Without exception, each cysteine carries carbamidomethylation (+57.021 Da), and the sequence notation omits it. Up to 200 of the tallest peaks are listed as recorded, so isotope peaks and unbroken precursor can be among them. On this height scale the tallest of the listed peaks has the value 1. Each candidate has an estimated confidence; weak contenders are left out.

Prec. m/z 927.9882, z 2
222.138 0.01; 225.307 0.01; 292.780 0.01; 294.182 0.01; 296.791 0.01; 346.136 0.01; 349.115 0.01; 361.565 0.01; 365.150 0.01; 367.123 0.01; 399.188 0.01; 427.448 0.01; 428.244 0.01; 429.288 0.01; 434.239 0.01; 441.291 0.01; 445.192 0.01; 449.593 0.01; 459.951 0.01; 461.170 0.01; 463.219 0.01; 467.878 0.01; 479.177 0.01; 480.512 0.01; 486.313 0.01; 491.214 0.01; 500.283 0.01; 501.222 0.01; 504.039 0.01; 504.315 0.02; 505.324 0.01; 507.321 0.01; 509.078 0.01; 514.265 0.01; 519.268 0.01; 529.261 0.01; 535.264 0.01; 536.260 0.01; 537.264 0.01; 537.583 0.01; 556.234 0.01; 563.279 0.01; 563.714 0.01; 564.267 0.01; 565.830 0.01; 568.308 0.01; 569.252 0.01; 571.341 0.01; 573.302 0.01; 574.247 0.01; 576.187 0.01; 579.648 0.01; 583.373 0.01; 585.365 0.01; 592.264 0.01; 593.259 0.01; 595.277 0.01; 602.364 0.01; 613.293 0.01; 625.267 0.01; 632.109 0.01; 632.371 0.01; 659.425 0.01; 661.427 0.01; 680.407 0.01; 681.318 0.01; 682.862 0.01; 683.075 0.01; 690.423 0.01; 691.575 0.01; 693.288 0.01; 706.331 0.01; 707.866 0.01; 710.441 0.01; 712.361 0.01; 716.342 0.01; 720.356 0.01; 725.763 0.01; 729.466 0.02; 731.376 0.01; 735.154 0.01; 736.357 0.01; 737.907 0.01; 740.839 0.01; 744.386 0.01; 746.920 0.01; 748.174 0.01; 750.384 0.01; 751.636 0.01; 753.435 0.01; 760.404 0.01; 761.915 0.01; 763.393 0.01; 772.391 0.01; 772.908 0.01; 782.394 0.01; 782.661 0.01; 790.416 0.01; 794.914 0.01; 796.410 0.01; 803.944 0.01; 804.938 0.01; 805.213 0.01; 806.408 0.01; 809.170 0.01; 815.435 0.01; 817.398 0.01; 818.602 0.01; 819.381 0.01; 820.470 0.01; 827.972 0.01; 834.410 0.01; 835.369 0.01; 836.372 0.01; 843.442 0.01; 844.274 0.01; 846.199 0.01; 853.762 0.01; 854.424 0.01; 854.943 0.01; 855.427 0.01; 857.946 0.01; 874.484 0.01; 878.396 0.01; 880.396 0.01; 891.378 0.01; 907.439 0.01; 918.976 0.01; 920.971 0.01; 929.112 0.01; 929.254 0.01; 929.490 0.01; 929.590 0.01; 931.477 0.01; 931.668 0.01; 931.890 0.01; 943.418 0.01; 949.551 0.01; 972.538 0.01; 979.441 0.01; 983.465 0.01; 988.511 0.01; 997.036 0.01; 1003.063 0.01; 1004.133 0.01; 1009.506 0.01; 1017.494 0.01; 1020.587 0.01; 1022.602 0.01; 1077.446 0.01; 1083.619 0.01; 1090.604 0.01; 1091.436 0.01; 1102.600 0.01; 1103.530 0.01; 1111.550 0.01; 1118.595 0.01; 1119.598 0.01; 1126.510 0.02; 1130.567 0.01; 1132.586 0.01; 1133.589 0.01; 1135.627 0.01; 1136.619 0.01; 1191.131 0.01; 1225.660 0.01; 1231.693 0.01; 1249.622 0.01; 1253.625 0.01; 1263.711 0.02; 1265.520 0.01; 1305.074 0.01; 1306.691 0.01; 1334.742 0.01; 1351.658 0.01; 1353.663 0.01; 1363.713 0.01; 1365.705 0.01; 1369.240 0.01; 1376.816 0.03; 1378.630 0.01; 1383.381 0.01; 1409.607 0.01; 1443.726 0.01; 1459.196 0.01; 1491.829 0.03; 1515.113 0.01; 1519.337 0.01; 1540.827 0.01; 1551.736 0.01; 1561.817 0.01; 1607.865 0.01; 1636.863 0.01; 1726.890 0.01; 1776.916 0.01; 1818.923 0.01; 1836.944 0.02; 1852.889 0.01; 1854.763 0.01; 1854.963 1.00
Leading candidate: FTN[Deamidated]DIKDAGYPKPIFK
Conf.: 85%
Modified residues: deamidation on N3 | Formula: C88H131N19O25 | Precursor error: +3.0 ppm | Matched intensity: 77% | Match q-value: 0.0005 | Organism: Homo sapiens | Neutral mass: 1853.962 Da
Matched peaks: 294.182 [y2]; 346.136 [b3-H2O]; 461.170 [b4-H2O]; 479.177 [b4]; 504.315 [y4]; 564.267 [a5]; 568.308 [y10^2]; 574.247 [b5-H2O]; 592.264 [b5]; 632.371 [y11^2]; 716.342 [b13-NH3^2]; 720.356 [b6]; 729.466 [y6]; 737.907 [y13-NH3^2]; 772.391 [b14-H2O^2]; 794.914 [y14-H2O^2]; 803.944 [y14^2]; 835.369 [b7]; 836.372 [b7 isotope]; 854.943 [b15^2]; 918.976 [p-H2O^2]; 949.551 [y8]; 1020.587 [y9]; 1118.595 [y10-NH3]; 1119.598 [y10-NH3 isotope]; 1126.510 [b10]; 1135.627 [y10]; 1263.711 [y11]; 1351.658 [b12]; 1376.816 [y12]; 1491.829 [y13]; 1561.817 [b14]; 1854.963 [p]

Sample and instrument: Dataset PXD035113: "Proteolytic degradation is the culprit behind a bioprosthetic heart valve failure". organism=Homo sapiens. The digestion used trypsin. Which instrument? maXis.